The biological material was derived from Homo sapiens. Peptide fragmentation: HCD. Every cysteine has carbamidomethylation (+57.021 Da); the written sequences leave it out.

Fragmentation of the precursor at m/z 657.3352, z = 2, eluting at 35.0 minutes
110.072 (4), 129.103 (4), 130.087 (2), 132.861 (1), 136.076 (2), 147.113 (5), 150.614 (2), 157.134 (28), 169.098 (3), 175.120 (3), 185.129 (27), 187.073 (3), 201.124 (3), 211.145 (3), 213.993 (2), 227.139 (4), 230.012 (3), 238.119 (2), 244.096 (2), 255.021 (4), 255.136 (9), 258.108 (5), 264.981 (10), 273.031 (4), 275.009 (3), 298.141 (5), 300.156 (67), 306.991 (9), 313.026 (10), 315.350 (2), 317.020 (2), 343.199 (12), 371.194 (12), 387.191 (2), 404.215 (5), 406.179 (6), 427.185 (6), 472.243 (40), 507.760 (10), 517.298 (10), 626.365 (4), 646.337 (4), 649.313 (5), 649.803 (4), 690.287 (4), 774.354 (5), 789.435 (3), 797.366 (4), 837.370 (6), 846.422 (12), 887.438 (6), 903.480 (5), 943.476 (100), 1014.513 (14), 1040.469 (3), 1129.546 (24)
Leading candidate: LADAPAEELQEK
Conf.: 0.99
Next best: -
Precursor error: +3.6 ppm | Explained intensity: 75% | Species: Homo sapiens | Neutral mass: 1312.656 Da | Order not fixed by the main ion series: L1-A2, A6-E7, Q10-E11
Fragment assignments: 129.10 is y1-H2O | 130.09 is y1-NH3 | 147.11 is y1 | 157.13 is a2 | 169.10 is int(AP) | 185.13 is b2 | 187.07 is int(AD) | 258.11 is int(QE) | 298.14 is int(PAE) | 300.16 is b3 | 343.20 is a4 | 371.19 is b4 | 387.19 is y3-NH3 | 404.22 is y3 | 427.19 is int(PAEE) | 472.24 is y8^2 | 507.76 is y9^2 | 517.30 is y4 | 646.34 is y5 | 797.37 is b8 | 846.42 is y7 | 943.48 is y8 | 1014.51 is y9 | 1129.55 is y10